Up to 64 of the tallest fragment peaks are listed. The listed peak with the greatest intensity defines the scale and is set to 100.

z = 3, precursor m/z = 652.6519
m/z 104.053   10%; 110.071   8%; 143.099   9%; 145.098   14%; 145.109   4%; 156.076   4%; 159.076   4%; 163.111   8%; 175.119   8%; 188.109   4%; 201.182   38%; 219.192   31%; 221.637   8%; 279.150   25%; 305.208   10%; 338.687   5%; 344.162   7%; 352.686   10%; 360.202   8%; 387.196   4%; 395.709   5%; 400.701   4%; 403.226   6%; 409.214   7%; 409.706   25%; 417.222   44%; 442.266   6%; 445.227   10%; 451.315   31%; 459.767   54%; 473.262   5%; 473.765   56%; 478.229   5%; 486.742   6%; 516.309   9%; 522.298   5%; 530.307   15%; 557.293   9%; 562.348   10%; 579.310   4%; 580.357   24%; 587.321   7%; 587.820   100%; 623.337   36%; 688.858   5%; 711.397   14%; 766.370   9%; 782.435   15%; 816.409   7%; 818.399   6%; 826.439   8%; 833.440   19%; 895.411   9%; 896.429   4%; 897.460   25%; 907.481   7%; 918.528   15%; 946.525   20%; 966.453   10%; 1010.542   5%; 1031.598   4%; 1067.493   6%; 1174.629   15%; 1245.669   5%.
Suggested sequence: (itraq8)-HDFNATAEDELSFR (0.99)
Modifications: an iTRAQ 8-plex tag on the N-terminus
Theoretical neutral mass: 1954.9328 Da
Intensity explained: 20%
Bond coverage: 11 of 13
Assigned peaks: 175.119: y1 | 409.214: y3 | 522.298: y4 | 766.370: y6 | 895.411: y7 | 966.453: y8 | 1067.493: y9 | 442.266: b1 | 221.637: b1++ | 557.293: b2 | 279.150: b2++ | 352.686: b3++ | 818.399: b4 | 409.706: b4++ | 445.227: b5++ | 400.701: b4-H2O++ | 486.742: b6-H2O++ | 110.071: imm. H | 305.208: cleaved tag
Apparently also in the isolation window: (itraq8)-REENLIDAMEK(itraq8) (3+), giving 451.315: y1 | 580.357: y2 | 711.397: y3 | 782.435: y4 | 833.440: b4 | 897.460: y5 | 946.525: b5 | 1010.542: y6 | 1174.629: b7 | 1245.669: b8

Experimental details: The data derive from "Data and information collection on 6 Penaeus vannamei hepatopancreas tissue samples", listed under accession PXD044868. Sample from Penaeus vannamei. Digested with trypsin. Instrument of acquisition: Q Exactive HF.